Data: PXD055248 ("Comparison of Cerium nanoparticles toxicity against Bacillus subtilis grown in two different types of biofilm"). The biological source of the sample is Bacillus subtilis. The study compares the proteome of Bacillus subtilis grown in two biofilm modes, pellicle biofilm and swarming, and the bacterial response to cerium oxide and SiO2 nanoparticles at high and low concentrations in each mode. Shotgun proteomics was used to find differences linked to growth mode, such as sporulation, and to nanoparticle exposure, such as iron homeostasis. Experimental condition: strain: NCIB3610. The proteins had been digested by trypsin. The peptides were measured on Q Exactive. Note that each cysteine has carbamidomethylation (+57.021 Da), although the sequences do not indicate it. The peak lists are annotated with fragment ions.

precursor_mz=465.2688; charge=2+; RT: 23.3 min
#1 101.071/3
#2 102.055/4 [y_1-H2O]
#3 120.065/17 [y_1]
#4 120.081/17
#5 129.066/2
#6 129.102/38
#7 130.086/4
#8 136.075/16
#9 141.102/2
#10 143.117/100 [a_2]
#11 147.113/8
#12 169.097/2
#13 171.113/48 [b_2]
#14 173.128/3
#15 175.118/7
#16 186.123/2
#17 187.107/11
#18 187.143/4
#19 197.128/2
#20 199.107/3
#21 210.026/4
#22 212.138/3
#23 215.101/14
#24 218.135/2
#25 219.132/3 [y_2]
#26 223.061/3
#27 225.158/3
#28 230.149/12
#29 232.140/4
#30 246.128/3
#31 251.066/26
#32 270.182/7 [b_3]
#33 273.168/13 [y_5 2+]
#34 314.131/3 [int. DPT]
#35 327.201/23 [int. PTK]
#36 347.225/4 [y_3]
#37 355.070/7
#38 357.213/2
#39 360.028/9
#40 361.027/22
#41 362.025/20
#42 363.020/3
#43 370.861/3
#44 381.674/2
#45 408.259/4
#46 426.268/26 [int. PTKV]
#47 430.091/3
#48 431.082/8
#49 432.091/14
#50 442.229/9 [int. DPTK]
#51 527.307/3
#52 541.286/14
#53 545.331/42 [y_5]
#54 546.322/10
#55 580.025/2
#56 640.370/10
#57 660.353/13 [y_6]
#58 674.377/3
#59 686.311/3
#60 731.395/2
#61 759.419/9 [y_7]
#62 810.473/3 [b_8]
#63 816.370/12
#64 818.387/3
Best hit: GIVDPTKVT
Certainty: firm
Mods: none | Monoisotopic mass: 928.5229 Da | Mass error: +0.1 ppm | Bonds covered: 6 of 8 | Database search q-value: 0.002 | Source protein: Chaperonin GroEL (groEL, P28598) | Residues: 489-497 | Peptide ends: one end was not made by the enzyme | Order not shown by the fragments: G1-I2, P5-T6